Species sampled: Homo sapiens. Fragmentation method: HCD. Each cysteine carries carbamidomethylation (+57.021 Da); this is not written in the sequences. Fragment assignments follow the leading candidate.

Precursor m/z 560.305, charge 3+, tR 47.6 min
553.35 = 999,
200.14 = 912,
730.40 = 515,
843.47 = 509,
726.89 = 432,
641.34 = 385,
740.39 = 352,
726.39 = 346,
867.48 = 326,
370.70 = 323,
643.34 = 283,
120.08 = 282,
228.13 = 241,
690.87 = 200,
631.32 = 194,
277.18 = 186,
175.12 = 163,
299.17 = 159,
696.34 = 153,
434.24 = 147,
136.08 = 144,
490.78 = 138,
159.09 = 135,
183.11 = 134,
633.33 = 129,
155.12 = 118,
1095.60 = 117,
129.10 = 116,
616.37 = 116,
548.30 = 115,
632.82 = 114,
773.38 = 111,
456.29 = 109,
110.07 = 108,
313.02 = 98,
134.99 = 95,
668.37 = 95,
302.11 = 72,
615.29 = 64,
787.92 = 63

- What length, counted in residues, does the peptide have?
  14 residues in total.

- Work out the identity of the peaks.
  175.12 y1, 616.37 y5, 867.48 y7, 434.24 y7²⁺, 490.78 y8²⁺, 1095.60 y9, 548.30 y9²⁺, 641.34 y10²⁺, 690.87 y11²⁺, 726.39 y12²⁺, 228.13 b2, 299.17 b3, 632.82 y10-NH3²⁺, 200.14 a2, 302.11 int(WD), 110.07 immonium H, 159.09 immonium W, 633.33 y10-NH3²⁺ iso1, 726.89 y12²⁺ iso1

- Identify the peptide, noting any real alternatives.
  {"NIAVWDLHNQTLVR": 0.99}